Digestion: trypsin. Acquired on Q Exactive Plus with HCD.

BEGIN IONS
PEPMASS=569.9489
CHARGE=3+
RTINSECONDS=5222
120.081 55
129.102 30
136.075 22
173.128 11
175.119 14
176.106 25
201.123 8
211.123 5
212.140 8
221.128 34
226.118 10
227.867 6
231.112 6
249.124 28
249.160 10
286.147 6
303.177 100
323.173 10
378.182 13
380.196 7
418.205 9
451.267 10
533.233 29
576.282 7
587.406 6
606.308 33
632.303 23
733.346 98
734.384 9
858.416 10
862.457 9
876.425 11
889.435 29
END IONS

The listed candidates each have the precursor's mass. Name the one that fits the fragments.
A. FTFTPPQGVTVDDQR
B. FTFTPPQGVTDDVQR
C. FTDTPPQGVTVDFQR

Answer: A, FTFTPPQGVTVDDQR. Matching b and y ions: 10 for A, 8 for B and 3 for C.

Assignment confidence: 99%
Peak annotations: 120.081 imm. F, 173.128 int(VT-CO), 175.119 y1, 201.123 int(VT), 221.128 a2, 226.118 int(PQ), 231.112 b2-H2O, 249.124 b2, 286.147 y2-NH3, 303.177 y2, 323.173 int(PPQ), 378.182 b3-H2O, 380.196 int(PPQG), 418.205 y3, 533.233 y4, 576.282 b5-H2O, 606.308 y11²⁺, 632.303 y5, 733.346 y6, 858.416 b8-H2O, 876.425 b8, 889.435 y8